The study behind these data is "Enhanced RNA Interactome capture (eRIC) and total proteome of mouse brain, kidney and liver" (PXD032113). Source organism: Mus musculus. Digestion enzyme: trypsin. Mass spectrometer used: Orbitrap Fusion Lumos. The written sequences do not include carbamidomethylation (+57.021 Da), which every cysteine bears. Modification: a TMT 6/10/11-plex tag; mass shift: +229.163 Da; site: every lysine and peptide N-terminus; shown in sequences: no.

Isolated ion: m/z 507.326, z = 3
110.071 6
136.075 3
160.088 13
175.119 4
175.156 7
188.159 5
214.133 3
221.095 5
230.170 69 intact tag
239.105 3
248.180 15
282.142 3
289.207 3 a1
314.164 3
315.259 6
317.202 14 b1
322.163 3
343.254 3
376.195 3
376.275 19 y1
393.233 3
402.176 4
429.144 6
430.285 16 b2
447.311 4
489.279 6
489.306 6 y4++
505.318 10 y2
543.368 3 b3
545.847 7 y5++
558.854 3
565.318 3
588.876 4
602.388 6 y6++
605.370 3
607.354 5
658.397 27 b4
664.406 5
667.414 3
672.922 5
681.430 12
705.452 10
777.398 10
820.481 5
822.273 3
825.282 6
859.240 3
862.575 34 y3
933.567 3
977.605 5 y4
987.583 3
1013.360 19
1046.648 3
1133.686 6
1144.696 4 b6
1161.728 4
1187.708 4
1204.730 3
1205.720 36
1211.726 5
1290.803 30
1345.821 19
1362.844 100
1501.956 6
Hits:
#1 SLIDKEK (confident)
Modifications: only the fixed ones; Elemental formula: C60[13C]12H125N12[15N]3O19; Theoretical neutral mass: 1518.9590 Da; Explained intensity: 34%; Protein match: Versican core protein (Vcan, Q62059); Organism: Mus musculus; Neutral mass: 1518.956 Da; Order taken from the database: none